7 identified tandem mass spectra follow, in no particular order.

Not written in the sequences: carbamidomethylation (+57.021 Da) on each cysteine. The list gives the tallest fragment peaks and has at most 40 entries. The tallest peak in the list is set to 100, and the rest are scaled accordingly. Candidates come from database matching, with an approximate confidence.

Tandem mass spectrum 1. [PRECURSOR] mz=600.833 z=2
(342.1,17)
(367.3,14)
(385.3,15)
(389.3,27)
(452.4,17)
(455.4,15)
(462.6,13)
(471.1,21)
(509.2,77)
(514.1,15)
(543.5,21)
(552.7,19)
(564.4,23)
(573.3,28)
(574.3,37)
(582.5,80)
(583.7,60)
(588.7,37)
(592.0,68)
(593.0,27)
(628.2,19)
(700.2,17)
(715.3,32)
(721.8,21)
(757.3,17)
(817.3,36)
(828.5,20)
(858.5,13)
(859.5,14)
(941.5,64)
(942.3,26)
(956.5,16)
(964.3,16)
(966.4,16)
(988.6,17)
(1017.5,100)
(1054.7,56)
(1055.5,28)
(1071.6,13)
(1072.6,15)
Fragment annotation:
509.2 → b5-H2O+
573.3 → y5+
592.0 → parent-H2O++
628.2 → b6+
757.3 → b7+
828.5 → b8+
858.5 → y8+
941.5 → b9+
942.3 → b9+ M+1
1054.7 → b10+
Ranking:
1. GREPSTEALLK: 0.98
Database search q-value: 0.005
Species: Ceratopteris richardii
Neutral mass: 1199.651 Da
Residues whose order the peaks leave open: G1-E3, P4-T6

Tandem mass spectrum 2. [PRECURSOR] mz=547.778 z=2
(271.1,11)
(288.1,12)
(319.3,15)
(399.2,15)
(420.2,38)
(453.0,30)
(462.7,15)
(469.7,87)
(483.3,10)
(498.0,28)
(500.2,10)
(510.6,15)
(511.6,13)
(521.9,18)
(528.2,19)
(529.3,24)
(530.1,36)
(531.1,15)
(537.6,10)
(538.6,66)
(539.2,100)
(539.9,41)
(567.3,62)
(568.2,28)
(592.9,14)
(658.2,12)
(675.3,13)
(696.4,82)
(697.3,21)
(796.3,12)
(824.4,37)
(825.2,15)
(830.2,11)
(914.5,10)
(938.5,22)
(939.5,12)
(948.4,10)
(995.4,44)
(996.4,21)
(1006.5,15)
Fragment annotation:
271.1 → b3+
319.3 → y3+
399.2 → b4+
420.2 → y4+
469.7 → y8++
500.2 → a5+
528.2 → b5+
539.2 → parent-H2O++
567.3 → y5+
568.2 → y5+ M+1
658.2 → b6-NH3+
675.3 → b6+
696.4 → y6+
697.3 → y6+ M+1
824.4 → y7+
825.2 → y7+ M+1
938.5 → y8+
939.5 → y8+ M+1
948.4 → b9+
995.4 → y9+
996.4 → y9+ M+1
Ranking:
1. VGNQEFTATK: 0.99
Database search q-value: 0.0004
Species: Ceratopteris richardii
Neutral mass: 1093.541 Da
Residues whose order the peaks leave open: A8-T9

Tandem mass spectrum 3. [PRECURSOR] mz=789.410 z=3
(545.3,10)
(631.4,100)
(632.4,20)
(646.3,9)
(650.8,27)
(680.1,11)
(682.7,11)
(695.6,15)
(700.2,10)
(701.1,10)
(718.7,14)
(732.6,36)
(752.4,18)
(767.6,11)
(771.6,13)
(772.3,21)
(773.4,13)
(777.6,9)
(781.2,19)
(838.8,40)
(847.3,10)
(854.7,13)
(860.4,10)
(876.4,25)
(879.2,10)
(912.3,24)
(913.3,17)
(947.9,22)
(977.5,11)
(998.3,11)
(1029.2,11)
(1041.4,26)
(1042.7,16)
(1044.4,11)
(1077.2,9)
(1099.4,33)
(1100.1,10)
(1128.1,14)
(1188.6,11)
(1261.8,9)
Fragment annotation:
545.3 → y5+
650.8 → y11++
732.6 → y12++
771.6 → y7+
772.3 → b7-H2O+
773.4 → b7-H2O+ M+1
838.8 → y14++
912.3 → y15++
1041.4 → y17++
Ranking:
1. LGDEEFVIYRDEEILGILKD: 0.90
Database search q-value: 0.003
Species: Ceratopteris richardii
Neutral mass: 2365.208 Da
Residues whose order the peaks leave open: L1-D3, V7-I8, R10-E13, G16-D20

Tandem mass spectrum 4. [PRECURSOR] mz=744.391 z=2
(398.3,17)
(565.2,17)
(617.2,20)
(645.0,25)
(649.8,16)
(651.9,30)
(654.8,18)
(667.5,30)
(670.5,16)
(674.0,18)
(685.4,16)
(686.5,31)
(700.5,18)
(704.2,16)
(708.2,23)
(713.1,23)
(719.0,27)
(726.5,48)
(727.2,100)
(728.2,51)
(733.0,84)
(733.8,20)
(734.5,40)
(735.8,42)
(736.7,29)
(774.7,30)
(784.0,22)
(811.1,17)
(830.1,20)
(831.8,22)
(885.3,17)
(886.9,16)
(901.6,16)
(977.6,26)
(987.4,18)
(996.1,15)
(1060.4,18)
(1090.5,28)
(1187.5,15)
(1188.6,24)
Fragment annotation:
398.3 → b4+
685.4 → y7+
735.8 → parent-H2O++
977.6 → y9+
1090.5 → y10+
1187.5 → b11+
Ranking:
1. GNLIIEYPGTEPGK: 0.90
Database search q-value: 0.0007
Species: Ceratopteris richardii
Neutral mass: 1486.767 Da
Residues whose order the peaks leave open: G1-I4, E6-Y7, P8-E11, P12-K14

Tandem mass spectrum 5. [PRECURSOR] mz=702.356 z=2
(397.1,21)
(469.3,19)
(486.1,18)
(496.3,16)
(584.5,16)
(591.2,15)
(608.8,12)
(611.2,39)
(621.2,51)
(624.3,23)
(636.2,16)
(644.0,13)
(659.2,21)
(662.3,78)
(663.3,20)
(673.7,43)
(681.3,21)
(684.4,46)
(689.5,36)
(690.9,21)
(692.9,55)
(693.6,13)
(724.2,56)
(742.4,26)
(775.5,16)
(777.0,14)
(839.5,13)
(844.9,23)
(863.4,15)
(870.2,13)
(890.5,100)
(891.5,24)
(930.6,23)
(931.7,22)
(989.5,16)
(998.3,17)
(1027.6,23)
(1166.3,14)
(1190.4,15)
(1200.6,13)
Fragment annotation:
397.1 → b4-H2O+
496.3 → b5-H2O+
611.2 → b6-H2O+
662.3 → y7+
663.3 → y7+ M+1
692.9 → parent-H2O++
742.4 → b7+
775.5 → y8+
890.5 → y9+
891.5 → y9+ M+1
989.5 → y10+
1200.6 → b12+
Ranking:
1. EGDLVDISGNSIGK: 0.90
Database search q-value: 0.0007
Species: Ceratopteris richardii
Neutral mass: 1402.697 Da
Residues whose order the peaks leave open: E1-L4, S8-I12, G13-K14

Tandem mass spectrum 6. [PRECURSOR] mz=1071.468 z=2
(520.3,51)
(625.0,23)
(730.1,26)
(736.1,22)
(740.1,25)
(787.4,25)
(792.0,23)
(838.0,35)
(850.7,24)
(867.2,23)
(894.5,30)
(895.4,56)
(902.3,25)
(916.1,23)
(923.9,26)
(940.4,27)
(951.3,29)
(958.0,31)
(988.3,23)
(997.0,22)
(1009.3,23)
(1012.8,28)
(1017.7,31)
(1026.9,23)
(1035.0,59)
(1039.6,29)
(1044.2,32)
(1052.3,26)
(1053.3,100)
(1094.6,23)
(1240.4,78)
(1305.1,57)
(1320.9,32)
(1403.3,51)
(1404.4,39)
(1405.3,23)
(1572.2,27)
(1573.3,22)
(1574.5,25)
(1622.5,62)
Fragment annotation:
520.3 → y4+
787.4 → y14++
838.0 → y7+
895.4 → y8+
902.3 → b7+
916.1 → y16++
988.3 → a8+
1240.4 → y11+
1403.3 → y12+
1404.4 → y12+ M+1
1622.5 → b14+
Ranking:
1. FYEEGIYNCAGCGTPLYK: 0.90
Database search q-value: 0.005
Neutral mass: 2140.921 Da
Residues whose order the peaks leave open: F1-Y2, G5-I6, N8-A10, C12-T14, P15-K18

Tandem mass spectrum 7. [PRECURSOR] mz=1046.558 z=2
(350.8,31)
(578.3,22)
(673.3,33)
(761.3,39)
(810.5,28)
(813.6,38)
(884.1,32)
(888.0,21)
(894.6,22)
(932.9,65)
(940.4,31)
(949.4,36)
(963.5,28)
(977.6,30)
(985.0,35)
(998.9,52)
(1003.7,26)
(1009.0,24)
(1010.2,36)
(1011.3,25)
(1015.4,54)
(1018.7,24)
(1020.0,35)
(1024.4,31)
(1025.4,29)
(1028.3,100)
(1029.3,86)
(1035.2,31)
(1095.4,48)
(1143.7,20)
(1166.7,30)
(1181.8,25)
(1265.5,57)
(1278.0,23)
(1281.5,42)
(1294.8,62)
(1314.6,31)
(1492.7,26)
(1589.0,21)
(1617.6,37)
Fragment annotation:
810.5 → b8-NH3+
894.6 → y16-H2O++
1095.4 → y9+
1166.7 → y10+
1265.5 → y11+
1492.7 → y13+
1617.6 → b15+
Ranking:
1. NATEAINLVAYTWGLTNLK: 0.90
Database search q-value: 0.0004
Species: Ceratopteris richardii
Neutral mass: 2091.101 Da
Residues whose order the peaks leave open: N1-I6, N7-L8, Y11-L15, T16-K19

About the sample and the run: The biological source of the sample is Ceratopteris richardii. Proteolysis was carried out with trypsin. Spectra from Orbitrap Fusion. Fragment masses are of low resolution, good to about 0.5 m/z.